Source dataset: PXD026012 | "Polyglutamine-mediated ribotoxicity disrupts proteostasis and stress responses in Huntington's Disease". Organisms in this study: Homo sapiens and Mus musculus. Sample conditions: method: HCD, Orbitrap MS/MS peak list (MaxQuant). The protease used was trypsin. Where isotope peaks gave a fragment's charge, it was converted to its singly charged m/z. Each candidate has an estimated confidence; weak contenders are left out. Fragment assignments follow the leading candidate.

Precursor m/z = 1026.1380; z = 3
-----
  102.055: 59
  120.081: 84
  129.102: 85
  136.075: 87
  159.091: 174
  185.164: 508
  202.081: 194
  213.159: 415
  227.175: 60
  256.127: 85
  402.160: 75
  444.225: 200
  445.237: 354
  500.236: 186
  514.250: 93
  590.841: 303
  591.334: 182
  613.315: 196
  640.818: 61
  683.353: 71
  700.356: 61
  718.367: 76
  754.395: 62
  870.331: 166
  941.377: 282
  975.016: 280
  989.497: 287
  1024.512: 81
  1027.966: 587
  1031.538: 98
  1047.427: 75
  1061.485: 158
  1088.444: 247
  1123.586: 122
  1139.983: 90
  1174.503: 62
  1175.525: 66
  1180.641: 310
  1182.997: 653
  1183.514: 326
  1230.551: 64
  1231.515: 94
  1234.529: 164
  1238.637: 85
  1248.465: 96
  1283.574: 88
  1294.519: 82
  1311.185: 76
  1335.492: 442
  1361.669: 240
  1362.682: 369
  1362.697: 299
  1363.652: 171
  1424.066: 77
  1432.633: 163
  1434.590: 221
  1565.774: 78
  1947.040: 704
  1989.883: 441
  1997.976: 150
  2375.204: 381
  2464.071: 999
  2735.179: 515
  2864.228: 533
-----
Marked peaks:
y7+: 870.33
y8+ +A: 941.38
y9+ +F: 1088.44
y10+ +C(cam): 1248.47
y11+ +S: 1335.49
y12+ +V: 1434.59
y17++: 1047.43
y20++ +SAL: 1183.00
y21+ +V: 2464.07
y24+ +GDV: 2735.18
y25+ +E: 2864.23
y25++: 1432.63
b2+ +VI: 213.16
b5+ +EGD: 514.25
b6+ +V: 613.32
y1-H2O+: 129.10
y20-NH3++: 1174.50
b21-NH3++: 1175.53
a2+: 185.16
imm(E): 102.06
imm(F): 120.08
imm(W): 159.09
Proposed sequence: VIEGDVVSALNKAWC(cam)VSC(cam)FAC(cam)STC(cam)NTK
Posterior probability: 0.90
Precursor mass error: -0.0 ppm; Explained intensity: 44%; Bonds covered: 12 of 26; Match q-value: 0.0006; Organism: Mus musculus; Order taken from the database: V1-I2, G4-D5, S8-L10, N11-C15, C21-K27